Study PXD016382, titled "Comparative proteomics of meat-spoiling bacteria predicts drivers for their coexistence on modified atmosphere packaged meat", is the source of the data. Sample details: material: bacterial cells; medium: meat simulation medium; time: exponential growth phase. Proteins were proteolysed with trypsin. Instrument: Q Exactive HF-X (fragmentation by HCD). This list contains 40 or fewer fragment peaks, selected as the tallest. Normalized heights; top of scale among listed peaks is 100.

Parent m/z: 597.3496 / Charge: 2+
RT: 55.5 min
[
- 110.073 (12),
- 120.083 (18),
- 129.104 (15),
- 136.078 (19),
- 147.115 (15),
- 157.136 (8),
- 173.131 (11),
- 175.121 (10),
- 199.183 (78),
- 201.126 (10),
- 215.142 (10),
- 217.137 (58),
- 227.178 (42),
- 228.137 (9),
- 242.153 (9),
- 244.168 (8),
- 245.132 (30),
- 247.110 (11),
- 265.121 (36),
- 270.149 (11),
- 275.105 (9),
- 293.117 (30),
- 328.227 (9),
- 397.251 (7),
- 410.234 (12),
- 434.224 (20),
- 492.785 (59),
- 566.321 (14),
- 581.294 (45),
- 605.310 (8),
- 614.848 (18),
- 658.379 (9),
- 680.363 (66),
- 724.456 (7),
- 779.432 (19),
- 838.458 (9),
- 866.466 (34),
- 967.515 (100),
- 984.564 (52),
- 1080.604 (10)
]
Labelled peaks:
  175.12 y1 +R
  434.22 y4 +GMA
  581.29 y5 +F
  680.36 y6 +V
  779.43 y7 +V
  866.47 y8 +S
  967.52 y9 +T
  1080.60 y10 +L
  227.18 b2 +IL
  328.23 b3 +T
  397.25 b4-H2O
  199.18 a2
  215.14 internal LT
  120.08 Imm-F
Call: ILTSVVFGMAR (confidence 99%)
Mods: none; Calculated monoisotopic mass: 1192.6638 Da; Precursor neutral mass: 1192.685 Da; Termini: one end was not made by the enzyme; Residues the ladder does not order: G8-A10